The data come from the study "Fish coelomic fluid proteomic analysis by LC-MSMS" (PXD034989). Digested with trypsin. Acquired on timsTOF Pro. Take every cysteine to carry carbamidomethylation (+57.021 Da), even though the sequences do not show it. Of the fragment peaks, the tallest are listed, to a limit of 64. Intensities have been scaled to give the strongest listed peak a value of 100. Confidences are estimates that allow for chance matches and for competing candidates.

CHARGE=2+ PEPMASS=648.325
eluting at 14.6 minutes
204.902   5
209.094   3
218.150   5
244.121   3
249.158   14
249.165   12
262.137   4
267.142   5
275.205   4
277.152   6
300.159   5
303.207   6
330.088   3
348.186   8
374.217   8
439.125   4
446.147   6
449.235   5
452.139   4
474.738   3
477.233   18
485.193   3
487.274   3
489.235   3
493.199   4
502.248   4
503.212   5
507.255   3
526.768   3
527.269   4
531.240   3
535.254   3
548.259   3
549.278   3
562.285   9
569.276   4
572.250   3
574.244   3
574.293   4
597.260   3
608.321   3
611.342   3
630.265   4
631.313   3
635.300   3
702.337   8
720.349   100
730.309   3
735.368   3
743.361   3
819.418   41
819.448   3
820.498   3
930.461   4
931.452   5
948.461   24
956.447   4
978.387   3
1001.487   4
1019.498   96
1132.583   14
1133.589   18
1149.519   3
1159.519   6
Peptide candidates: {"YLAEVASGDDKK": "99%"}
PTMs: none
Formula: C56H90N14O21
Calculated mass: 1294.6405 Da
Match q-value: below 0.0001
What each peak is:
y7: 720.349
y10: 1019.498
y8: 819.418
y9: 948.461
y11+i: 1133.589
b4: 477.233
a2: 249.158
y11: 1132.583
y5: 562.285
y7-H2O: 702.337
b3: 348.186
b2: 277.152
a4: 449.235
y9-H2O: 930.461
y2: 275.205
y10-H2O: 1001.487
y9^2: 474.738